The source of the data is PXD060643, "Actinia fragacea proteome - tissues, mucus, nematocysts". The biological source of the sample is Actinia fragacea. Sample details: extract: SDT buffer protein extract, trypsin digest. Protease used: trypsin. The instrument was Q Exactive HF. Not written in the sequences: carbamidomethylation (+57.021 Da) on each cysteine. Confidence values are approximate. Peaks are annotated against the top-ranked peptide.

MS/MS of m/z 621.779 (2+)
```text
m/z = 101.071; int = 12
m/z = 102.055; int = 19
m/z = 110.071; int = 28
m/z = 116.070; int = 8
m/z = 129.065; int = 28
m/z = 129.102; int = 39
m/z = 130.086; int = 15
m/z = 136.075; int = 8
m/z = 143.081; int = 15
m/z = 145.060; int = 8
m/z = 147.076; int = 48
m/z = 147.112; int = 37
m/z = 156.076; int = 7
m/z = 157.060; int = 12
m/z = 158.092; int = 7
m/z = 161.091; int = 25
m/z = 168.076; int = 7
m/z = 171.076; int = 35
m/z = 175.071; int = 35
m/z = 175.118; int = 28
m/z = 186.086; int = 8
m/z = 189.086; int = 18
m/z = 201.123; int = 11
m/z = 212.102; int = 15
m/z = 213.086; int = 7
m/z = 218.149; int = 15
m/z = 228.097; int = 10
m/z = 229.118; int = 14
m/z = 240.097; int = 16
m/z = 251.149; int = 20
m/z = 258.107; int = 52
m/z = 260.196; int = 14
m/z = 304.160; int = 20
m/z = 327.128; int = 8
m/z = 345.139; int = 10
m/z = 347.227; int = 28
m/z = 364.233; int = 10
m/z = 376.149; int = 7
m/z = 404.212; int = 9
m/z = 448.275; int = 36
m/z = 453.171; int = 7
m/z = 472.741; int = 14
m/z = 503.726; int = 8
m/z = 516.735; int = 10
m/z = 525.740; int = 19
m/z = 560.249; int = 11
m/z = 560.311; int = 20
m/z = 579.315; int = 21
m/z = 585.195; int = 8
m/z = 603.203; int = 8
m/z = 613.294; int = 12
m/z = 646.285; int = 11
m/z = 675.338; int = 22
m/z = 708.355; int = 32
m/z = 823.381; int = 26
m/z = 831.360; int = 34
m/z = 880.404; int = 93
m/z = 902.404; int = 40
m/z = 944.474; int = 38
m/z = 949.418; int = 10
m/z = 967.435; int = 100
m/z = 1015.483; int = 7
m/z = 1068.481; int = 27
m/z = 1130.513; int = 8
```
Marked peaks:
147.112: y1 +K
260.196: y2 +L
347.227: y3 +S
448.275: y4 +T
579.315: y5 +M
708.355: y6 +E
823.381: y7 +D
880.404: y8 +G
967.435: y9 +S
1068.481: y10 +T
175.071: b2 +SS
129.102: y1-H2O
130.086: y1-NH3
949.418: y9-H2O
525.740: y10-H2O^2+
157.060: b2-H2O
258.107: b3-H2O
345.139: b4-H2O
147.076: a2
145.060: int(SG)
161.091: int(ST-CO)
171.076: int(ST-H2O)
189.086: int(ST)
201.123: int(SL)
102.055: imm. E
Best hit: SSTSGDEMTSLK
How sure: firm
Next best: none in contention
Modifications: none
Explained intensity: 58%
Cleavages seen: 10 of 11
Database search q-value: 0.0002
Protein match: Heat shock protein HSP 90-alpha-like (LOC116301725, A0A6P8IJR4)